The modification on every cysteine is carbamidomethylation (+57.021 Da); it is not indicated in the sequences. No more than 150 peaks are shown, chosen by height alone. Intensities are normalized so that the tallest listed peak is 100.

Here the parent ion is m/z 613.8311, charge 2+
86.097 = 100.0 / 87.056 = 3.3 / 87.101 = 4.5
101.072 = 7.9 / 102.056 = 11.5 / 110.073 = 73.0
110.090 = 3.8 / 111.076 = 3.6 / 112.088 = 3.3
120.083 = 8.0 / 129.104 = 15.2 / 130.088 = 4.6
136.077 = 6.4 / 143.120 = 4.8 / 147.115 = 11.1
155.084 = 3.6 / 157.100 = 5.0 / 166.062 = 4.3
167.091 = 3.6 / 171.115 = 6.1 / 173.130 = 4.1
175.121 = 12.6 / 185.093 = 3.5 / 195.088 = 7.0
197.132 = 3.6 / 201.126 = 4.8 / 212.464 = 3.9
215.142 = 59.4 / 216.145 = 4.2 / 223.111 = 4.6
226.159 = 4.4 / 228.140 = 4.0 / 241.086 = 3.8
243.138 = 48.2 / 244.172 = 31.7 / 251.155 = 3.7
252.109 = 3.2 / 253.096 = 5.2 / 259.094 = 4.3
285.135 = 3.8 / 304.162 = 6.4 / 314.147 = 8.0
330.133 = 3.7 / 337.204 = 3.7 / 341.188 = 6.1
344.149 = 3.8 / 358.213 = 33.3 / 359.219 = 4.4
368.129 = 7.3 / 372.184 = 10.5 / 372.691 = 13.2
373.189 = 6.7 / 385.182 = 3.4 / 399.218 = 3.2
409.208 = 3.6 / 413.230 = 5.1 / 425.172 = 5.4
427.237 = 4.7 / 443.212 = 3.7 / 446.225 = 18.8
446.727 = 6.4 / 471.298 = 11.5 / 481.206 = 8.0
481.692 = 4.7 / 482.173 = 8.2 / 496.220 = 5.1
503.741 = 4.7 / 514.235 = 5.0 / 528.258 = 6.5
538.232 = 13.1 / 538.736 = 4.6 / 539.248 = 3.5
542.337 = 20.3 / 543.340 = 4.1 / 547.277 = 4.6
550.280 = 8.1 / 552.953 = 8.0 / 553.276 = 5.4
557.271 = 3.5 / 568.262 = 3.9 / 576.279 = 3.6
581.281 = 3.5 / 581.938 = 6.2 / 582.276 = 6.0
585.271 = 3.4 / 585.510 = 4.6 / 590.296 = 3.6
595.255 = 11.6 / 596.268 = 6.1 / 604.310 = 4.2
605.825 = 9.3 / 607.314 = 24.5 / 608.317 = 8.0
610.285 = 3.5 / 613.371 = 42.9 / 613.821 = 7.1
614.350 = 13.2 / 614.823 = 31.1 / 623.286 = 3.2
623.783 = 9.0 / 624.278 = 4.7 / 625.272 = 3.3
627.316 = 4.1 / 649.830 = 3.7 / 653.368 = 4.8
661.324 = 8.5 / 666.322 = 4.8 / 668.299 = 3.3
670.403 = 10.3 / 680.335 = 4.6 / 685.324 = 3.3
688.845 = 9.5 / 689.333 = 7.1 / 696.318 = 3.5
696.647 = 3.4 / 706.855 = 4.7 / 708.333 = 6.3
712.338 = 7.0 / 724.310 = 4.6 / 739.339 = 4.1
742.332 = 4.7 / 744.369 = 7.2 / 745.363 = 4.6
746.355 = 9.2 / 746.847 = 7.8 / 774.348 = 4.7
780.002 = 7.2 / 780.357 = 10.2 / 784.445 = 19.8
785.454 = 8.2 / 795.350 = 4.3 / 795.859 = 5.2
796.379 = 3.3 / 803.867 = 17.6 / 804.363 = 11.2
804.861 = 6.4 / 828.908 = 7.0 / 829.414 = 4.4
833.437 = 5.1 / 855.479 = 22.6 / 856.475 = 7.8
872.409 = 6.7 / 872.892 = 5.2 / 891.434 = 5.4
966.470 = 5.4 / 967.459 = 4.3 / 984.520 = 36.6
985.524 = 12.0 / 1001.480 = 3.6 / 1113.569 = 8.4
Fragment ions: L/I immonium = 86.097, N immonium = 87.056, L/I immonium M+1 = 87.101, Q immonium = 101.072, E immonium = 102.056, y1-H2O = 129.104, y1-NH3 = 130.088, y1 = 147.115, a2 = 215.142, a2 M+1 = 216.145, y2-H2O = 226.159, b2 = 243.138, y2 = 244.172, internal-ANQ = 314.147, internal-EEA = 330.133, y3-NH3 = 341.188, y3 = 358.213, y3 M+1 = 359.219, b3 = 372.184, internal-NQAI = 427.237, y4 = 471.298, b5-H2O = 539.248, y5 = 542.337, y5 M+1 = 543.340, b5 = 557.271, y6-NH3 = 653.368, b6-NH3 = 668.299, y6 = 670.403, b6 = 685.324, b7-NH3 = 739.339, y7 = 784.445, y7 M+1 = 785.454, y8 = 855.479, y8 M+1 = 856.475, b9-NH3 = 966.470, y9 = 984.520, y9 M+1 = 985.524, y10 = 1113.569
Likeliest peptide: LEEANQAINPK
Posterior probability: 0.99
Elemental formula: C52H87N15O19; Matched intensity: 41%; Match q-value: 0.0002; Protein's organism: Homo sapiens; Measured neutral mass: 1225.648 Da

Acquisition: Origin (species): Homo sapiens. Sample details: strain: HK-2; material: cells. The protein sample was treated with trypsin for digestion. The measurements used Q Exactive as the mass spectrometer and HCD for fragmentation.